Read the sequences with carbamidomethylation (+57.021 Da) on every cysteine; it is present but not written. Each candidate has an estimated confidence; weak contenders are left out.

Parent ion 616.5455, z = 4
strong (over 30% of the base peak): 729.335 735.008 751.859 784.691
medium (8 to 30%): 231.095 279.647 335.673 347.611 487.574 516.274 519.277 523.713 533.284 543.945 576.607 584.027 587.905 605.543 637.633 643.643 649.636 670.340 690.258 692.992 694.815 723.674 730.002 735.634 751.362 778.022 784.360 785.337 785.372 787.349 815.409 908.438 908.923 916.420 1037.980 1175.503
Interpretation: LFEEEADKITIEEMDHW[+15.9949]GVR
Reliability: very low
Runners-up: n/a
Observed mass: 2462.153 Da
Peak assignments:
* 735.01 = y18+++
* 751.86 = y12++ iso1
* 785.37 = y6
* 335.67 = y5++
* 670.34 = y5
* 533.28 = y4
* 751.36 = y12++
* 916.42 = y7
* 694.82 = y11++
* 815.41 = y13++
* 908.44 = y15++
* 543.95 = y13+++

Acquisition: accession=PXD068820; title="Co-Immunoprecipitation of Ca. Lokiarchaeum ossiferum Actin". The sample was obtained from Candidatus Lokiarchaeum ossiferum. The protease used was trypsin. Acquisition instrument: timsTOF HT.